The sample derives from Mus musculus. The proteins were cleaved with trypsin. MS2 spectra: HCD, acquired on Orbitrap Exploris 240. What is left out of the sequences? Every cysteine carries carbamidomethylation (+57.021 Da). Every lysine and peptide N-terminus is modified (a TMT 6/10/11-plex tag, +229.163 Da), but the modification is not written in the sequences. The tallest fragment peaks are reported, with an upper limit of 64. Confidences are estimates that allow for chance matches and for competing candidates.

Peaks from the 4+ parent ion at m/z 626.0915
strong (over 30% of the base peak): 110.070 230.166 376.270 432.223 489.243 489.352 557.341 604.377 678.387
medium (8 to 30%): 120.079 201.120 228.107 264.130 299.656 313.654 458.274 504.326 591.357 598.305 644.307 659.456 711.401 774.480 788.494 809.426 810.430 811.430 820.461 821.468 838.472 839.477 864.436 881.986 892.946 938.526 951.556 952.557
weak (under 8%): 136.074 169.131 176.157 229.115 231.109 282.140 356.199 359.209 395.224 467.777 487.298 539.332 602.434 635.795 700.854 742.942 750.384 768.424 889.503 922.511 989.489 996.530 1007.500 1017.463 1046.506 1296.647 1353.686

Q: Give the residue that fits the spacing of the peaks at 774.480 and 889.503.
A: The interval measures 115.023 and matches asparagine (N) with deamidation, residue mass 115.027.

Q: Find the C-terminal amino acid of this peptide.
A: That is lysine (K).

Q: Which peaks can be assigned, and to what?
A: 376.270 is y1 +K, 489.352 is y2 +L, 604.377 is y3 +D, 774.480 is y5 +GI, 889.503 is y6 +N(+0.98), 742.942 is y11^2, 881.986 is y13^2 +YD, 938.526 is y14^2 +I, 432.223 is b2 +SN(+0.98), 489.243 is b3 +G, 313.654 is b4^2 +H, 1017.463 is b7 +IYD, 644.307 is b9^2 +NR, 700.854 is b10^2 +I, 750.384 is b11^2 +V, 864.436 is b13^2 +LN(+0.98), 892.946 is b14^2 +G, 635.795 is b9-NH3^2, 201.120 is int. LN(+0.98)-CO, 229.115 is int. LN(+0.98), 110.070 is Imm-H, 136.074 is Imm-Y, 230.166 is tag ion

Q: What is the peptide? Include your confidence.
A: {"SN(+0.98)GHIYDNRIVLN(+0.98)GIDLK": "98%"}